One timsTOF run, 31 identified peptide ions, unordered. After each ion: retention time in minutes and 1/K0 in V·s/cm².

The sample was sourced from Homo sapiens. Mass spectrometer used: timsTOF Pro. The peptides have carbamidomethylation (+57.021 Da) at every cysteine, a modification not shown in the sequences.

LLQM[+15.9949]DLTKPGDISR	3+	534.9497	42.6	0.800
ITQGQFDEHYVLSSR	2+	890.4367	45.6	1.138
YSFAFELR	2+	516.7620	51.3	0.861
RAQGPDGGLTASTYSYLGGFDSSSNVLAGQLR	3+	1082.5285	81.1	1.075
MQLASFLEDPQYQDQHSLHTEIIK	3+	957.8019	71.5	1.060
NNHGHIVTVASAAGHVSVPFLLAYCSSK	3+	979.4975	67.6	1.077
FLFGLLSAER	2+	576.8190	84.5	0.895
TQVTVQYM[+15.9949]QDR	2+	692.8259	29.6	0.954
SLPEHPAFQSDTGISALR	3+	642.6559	54.3	0.854
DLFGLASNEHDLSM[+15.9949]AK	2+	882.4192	61.2	1.187
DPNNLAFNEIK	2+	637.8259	52.7	0.951
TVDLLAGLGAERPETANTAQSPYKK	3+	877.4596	57.1	1.095
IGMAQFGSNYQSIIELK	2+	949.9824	81.3	1.164
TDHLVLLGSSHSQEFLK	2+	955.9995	52.8	1.206
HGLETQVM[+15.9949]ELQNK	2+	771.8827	34.6	1.023
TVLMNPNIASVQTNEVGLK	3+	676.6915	68.1	0.967
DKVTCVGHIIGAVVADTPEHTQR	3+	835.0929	58.1	1.079
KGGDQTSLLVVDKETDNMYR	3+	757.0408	48.1	0.980
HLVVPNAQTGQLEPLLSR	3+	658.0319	63.0	0.887
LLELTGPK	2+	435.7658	44.0	0.801
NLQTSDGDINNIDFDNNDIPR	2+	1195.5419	64.7	1.230
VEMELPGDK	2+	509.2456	41.0	0.843
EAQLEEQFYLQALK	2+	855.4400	74.6	1.143
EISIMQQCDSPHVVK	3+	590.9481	43.9	0.860
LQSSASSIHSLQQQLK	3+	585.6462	41.0	0.851
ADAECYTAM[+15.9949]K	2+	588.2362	19.4	0.868
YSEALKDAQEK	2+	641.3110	43.9	0.953
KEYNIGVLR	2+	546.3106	35.4	0.865
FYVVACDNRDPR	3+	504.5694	34.8	0.812
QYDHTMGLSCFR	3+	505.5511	43.3	0.791
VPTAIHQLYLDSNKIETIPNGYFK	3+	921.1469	74.0	1.084